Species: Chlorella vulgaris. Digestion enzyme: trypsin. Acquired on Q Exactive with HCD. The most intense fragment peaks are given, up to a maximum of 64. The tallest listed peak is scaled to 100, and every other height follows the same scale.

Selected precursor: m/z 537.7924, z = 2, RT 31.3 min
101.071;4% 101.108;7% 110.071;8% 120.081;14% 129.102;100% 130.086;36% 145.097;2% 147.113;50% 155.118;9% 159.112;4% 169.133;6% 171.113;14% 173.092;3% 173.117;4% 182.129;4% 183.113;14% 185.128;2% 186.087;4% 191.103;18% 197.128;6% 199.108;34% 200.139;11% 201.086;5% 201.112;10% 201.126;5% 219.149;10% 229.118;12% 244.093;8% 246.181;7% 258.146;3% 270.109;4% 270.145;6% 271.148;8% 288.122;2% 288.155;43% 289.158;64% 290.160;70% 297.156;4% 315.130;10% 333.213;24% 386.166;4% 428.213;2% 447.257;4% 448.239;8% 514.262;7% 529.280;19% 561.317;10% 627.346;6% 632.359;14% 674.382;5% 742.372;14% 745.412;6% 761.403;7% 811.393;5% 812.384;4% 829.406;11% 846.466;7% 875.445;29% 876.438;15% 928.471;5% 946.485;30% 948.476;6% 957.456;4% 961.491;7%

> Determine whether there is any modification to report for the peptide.
No modifications to list.

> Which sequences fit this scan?
1) KANEALDSVK (prob. 99%)

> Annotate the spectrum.
147.113 y1, 246.181 y2, 333.213 y3, 448.239 y4, 632.359 y6, 761.403 y7, 875.445 y8, 946.485 y9, 200.139 b2, 514.262 b5, 627.346 b6, 742.372 b7, 829.406 b8, 928.471 b9, 129.102 y1-H2O, 130.086 y1-NH3, 182.129 b2-H2O, 183.113 b2-NH3, 297.156 b3-NH3, 811.393 b8-H2O, 812.384 b8-NH3, 101.108 a1, 529.280 precursor-NH3(2+), 315.130 ANE internal, 386.166 ANEA internal, 428.213 NEAL internal
Likely also present: IDTALNTAQK/2 at m/z 537.79, with 229.118 b2, 447.257 y4, 674.382 y6, 846.466 y8, 961.491 y9